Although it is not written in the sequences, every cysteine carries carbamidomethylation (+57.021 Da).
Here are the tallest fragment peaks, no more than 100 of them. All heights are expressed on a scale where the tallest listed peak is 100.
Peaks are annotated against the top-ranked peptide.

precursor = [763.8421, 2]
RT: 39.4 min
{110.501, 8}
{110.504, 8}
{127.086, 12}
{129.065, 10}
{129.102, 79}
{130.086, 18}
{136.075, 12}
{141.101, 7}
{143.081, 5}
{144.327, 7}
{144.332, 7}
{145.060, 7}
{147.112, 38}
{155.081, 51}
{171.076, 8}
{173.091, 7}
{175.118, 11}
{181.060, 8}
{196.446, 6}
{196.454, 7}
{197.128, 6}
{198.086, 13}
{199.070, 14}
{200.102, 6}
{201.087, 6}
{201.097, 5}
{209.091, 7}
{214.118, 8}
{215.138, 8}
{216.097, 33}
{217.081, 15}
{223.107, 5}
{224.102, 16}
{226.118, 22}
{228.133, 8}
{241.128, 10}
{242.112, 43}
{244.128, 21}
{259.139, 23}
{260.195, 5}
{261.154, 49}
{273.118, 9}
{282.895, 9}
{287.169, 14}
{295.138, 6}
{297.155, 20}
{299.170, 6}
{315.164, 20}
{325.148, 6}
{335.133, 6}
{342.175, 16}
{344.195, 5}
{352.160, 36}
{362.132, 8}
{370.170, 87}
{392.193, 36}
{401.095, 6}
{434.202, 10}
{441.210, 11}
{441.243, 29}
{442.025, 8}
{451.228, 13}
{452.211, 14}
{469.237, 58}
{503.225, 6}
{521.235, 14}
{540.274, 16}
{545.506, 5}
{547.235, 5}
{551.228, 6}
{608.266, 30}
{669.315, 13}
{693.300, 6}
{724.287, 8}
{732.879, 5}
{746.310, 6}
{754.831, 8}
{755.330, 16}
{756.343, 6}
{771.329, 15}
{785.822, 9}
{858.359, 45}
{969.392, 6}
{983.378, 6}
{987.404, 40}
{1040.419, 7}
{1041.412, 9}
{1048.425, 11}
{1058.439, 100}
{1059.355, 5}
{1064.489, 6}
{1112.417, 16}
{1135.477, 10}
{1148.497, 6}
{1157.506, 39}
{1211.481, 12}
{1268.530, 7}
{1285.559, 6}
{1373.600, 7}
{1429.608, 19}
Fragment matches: y1 +K 147.112; y2 +N 261.154; y3 +M 392.193; y4 +E 521.235; y5 +S 608.266; y6 +Y 771.329; y7 +S 858.359; y8 +E 987.404; y9 +A 1058.439; y10 +V 1157.506; y11 +Q 1285.559; y13 +GS 1429.608; b2 +PG 155.081; b3 +S 242.112; b4 +Q 370.170; b5 +V 469.237; b6 +A 540.274; b7 +E 669.315; b8 +S 756.343; b11 +YSE 1135.477; y1-18 129.102; y1-17 130.086; y2-17 244.128; y4-18 503.225; y8-18 969.392; y9-18 1040.419; y9-17 1041.412; y11-17 1268.530; b3-18 224.102; b4-18 352.160; b5-18 451.228; b5-17 452.211; a2 127.086; a3 214.118; a4 342.175; a5 441.243; prec-18(2+) 754.831; prec-17(2+) 755.330; int GS 145.060; int AE-28 173.091; int SQ-18 198.086; int ES-18 199.070; int AE 201.087; int SQ 216.097; int ES 217.081; int QV 228.133; int GSQ 273.118; int SQV-18 297.155; int QVA 299.170; int SQV 315.164; imm. Y 136.075
Proposed sequence: PGSQVAESYSEMNK
Confidence in the match: very strong, 99%
Chemical formula: C63H99N17O25S | Error: -1.5 ppm | Source protein: Coronin (CORO2A, A0A671WN44) | Position in protein: 411-424 | Neutral mass: 1525.670 Da | Stretches of unproven order: none

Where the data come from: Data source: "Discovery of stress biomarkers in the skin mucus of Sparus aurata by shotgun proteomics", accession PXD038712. Sample organism: Sparus aurata. The sample: material: skin mucus; treatment: hypoxia. Digestion was done with trypsin. MS/MS acquired on Q Exactive.